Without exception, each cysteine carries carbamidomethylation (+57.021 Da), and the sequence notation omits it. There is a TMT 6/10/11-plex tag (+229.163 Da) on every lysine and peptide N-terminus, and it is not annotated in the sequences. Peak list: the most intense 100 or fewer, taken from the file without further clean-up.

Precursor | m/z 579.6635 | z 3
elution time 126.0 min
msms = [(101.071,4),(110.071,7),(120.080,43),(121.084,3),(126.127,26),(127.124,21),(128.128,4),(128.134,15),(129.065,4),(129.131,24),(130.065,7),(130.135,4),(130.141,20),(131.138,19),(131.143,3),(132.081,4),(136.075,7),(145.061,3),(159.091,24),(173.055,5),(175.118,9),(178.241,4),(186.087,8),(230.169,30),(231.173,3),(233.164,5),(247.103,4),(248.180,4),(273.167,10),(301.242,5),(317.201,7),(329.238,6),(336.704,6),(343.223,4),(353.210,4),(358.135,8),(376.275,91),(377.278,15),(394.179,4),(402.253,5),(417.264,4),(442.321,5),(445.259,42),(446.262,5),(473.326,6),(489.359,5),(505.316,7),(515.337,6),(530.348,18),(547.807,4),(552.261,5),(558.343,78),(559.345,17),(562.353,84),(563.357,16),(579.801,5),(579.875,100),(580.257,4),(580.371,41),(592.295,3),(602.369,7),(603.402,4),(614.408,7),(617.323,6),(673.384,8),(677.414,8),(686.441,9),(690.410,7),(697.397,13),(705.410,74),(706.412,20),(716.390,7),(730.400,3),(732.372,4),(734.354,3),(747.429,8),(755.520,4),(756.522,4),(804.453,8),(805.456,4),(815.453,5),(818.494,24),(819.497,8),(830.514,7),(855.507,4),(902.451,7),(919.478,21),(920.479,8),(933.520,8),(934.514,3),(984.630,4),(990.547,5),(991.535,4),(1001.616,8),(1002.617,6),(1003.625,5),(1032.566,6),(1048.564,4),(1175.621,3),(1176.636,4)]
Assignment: SQIFLN(+0.98)GGQWK
Posterior probability: 99%
Mods: deamidation on N6; Formula: C75[13C]8H127N17[15N]2O21; Monoisotopic mass: 1735.9663 Da; Matched intensity: 69%; Cleavages seen: 10 of 10; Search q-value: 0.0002; Taxon: Felis catus; Observed mass: 1735.969 Da; Order not fixed by the main ion series: none
Interpreted peaks: 376.28: y1 +K, 562.35: y2 +W, 690.41: y3 +Q, 747.43: y4 +G, 804.45: y5 +G, 919.48: y6 +N(+0.98), 1032.57: y7 +L, 317.20: b1 +S, 445.26: b2 +Q, 558.34: b3 +I, 705.41: b4 +F, 818.49: b5 +L, 933.52: b6 +N(+0.98), 990.55: b7 +G, 1175.62: b9 +GQ, 273.17: y2-NH3^2+, 673.38: y3-NH3, 730.40: y4-NH3, 902.45: y6-NH3, 417.26: a2, 530.35: a3, 677.41: a4, 145.06: int N(+0.98)G-CO, 173.06: int N(+0.98)G, 186.09: int GQ, 358.14: int N(+0.98)GGQ, 101.07: immonium Q, 120.08: immonium F, 159.09: immonium W, 230.17: cleaved tag, 126.13: reporter, 127.12: reporter, 128.13: reporter, 128.13: reporter, 129.13: reporter, 130.14: reporter, 130.14: reporter, 131.14: reporter, 131.14: reporter, 121.08: immonium F isotope, 231.17: cleaved tag isotope, 377.28: y1 isotope, 446.26: b2 isotope, 559.35: b3 isotope, 563.36: y2 isotope, 706.41: b4 isotope, 805.46: y5 isotope, 819.50: b5 isotope, 920.48: y6 isotope

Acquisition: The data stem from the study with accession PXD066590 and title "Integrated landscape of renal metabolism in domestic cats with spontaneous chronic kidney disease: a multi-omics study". Organism of origin: Felis catus. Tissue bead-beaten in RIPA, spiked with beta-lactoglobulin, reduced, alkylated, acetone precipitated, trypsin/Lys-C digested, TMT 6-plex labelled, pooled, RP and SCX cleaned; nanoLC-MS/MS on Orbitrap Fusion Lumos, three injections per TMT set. Recorded for this sample: material: kidney cortex. The sample was digested using trypsin. Note that the instrument was Orbitrap Fusion Lumos.